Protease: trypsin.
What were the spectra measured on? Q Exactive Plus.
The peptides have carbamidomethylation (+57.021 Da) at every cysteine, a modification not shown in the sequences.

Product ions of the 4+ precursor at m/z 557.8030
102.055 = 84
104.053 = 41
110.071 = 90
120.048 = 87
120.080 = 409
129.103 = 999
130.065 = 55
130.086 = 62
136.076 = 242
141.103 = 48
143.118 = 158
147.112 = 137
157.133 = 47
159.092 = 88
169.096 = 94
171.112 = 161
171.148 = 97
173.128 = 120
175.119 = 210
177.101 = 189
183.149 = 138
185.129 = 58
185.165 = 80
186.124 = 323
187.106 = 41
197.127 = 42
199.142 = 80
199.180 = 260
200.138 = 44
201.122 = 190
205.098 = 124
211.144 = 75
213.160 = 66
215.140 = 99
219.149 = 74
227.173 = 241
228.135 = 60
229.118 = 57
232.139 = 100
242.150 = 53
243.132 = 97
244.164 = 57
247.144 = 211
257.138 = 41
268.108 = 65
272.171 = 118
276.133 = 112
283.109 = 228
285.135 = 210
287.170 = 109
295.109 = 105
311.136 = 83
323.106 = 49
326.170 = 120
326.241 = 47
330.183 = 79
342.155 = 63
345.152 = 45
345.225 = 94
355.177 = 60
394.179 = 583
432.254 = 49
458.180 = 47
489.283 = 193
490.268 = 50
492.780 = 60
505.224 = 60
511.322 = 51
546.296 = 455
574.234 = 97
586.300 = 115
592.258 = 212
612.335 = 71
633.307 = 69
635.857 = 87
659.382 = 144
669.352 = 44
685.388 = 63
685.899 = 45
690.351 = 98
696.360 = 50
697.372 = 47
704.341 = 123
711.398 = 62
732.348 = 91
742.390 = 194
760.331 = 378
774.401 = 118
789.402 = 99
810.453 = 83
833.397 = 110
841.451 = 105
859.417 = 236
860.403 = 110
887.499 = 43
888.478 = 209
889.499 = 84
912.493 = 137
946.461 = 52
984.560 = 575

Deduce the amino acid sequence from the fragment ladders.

Neutral precursor mass: 2227.183 Da, from m/z 557.8030 at charge 4+.

Start at 19.018 (water plus a proton) and follow the y series from the C-terminus:
y1 175.119: +156.101 = R
y2 232.139: +57.020 = G
y3 345.225: +113.086 = L/I
y4 432.254: +87.029 = S
y5 489.283: +57.029 = G
y6 546.296: +57.013 = G
y7 659.382: +113.086 = L/I
y8 774.401: +115.019 = D
y9 887.499: +113.098 = L/I
y10 984.560: +97.061 = P
Difference between MH+ and the last y ion: 1243.63 = an unresolved gap

b ions in order from the N-terminus, measured from a proton (1.007):
b2 285.135: +284.128 = a gap that may be F + H (this step gives no order)
b3 342.155: +57.020 = G
b4 505.224: +163.069 = Y
b5 592.258: +87.034 = S
b7 760.331: +168.073 = a gap that may be A + P (this step gives no order)
b8 859.417: +99.086 = V

Between the cleavages of b 859.417 and y 984.560, by the precursor mass: 385.22 = an unresolved gap

That gives {284.128}GYS{168.073}V{385.22}PLDLGGSLGR; these steps do not settle the rest. Read L as L or I.

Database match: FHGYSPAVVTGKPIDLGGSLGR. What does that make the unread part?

284.128 = FH (calculated 284.127)
168.073 = PA (calculated 168.090)
385.22 = VTGK (calculated 385.233)
Its calculated mass is 2227.175 Da, and the precursor gives 2227.183.

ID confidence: 99%
Fragment assignments: 110.07 -> immonium H, 120.08 -> immonium F, 136.08 -> immonium Y, 175.12 -> y1, 228.14 -> int. LGG, 232.14 -> y2, 257.14 -> a2, 285.14 -> b2, 287.17 -> int. TGK, 326.17 -> int. PID, 342.16 -> b3, 345.15 -> b6^2+, 345.23 -> y3, 432.25 -> y4, 489.28 -> y5, 492.78 -> y10^2+, 505.22 -> b4, 546.30 -> y6, 574.23 -> b5-H2O, 592.26 -> b5, 635.86 -> y13^2+, 659.38 -> y7, 685.39 -> y14^2+, 732.35 -> a7, 760.33 -> b7, 774.40 -> y8, 810.45 -> y17-NH3^2+, 859.42 -> b8, 887.50 -> y9, 984.56 -> y10